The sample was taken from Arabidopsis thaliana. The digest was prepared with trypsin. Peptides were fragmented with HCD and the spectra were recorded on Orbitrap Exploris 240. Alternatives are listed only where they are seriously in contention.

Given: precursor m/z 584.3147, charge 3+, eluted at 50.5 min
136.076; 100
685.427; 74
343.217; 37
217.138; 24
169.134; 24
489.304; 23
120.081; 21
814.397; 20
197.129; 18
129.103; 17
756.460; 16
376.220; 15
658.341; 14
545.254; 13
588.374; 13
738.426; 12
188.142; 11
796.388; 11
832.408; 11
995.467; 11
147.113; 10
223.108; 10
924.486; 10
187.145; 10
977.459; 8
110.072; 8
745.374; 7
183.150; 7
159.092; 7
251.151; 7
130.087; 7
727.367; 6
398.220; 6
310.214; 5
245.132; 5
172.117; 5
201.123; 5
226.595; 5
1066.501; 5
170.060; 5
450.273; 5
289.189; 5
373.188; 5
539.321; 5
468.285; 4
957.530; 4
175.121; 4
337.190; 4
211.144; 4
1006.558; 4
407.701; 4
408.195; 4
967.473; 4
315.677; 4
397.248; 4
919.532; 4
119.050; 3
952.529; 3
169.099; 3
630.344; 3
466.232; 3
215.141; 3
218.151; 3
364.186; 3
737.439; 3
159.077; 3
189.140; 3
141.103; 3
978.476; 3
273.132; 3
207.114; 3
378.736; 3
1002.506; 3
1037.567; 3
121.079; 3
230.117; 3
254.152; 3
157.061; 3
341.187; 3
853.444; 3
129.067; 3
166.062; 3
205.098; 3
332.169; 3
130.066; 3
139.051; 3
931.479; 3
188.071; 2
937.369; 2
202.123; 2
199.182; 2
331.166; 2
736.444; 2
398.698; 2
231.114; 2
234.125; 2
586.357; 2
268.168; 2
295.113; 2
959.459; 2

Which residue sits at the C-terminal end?
Residue: lysine (K).

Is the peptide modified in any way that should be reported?
Yes. To be listed: oxidation on M4.

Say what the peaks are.
147.11  y1 +K
218.15  y2 +A
289.19  y3 +A
376.22  y4 +S
489.30  y5 +I
588.37  y6 +V
685.43  y7 +P
343.22  y7²⁺
756.46  y8 +A
378.74  y8²⁺
919.53  y9 +Y
1006.56  y10 +S
251.15  b2 +IH
398.22  b3 +F
545.25  b4 +M[+15.9949]
273.13  b4²⁺
658.34  b5 +L
745.37  b6 +S
373.19  b6²⁺
832.41  b7 +S
995.47  b8 +Y
1066.50  b9 +A
129.10  y1-H2O
130.09  y1-NH3
201.12  y2-NH3
727.37  b6-H2O
364.19  b6-H2O²⁺
814.40  b7-H2O
407.70  b7-H2O²⁺
977.46  b8-H2O
1002.51  b9-CH4SO
630.34  a5
967.47  a8
141.10  int(AP-CO)
159.08  int(SA)
169.10  int(AP)
169.13  int(PV-CO)
197.13  int(PV)
268.17  int(APV)
295.11  int(FM[+15.9949])
310.21  int(PVI)
397.25  int(PVIS)
408.20  int(FM[+15.9949]L)
468.29  int(PVISA)
539.32  int(PVISAA)
110.07  immonium H
120.08  immonium F
136.08  immonium Y

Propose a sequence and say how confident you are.
IHFM[+15.9949]LSSYAPVISAAK
Posterior probability: 99%
Probable second peptide in the scan: MLADPAFLYK, 2+, precursor 584.81. Ions: b2 245.13, y6 738.43, y7 853.44, y8 924.49, y9 1037.57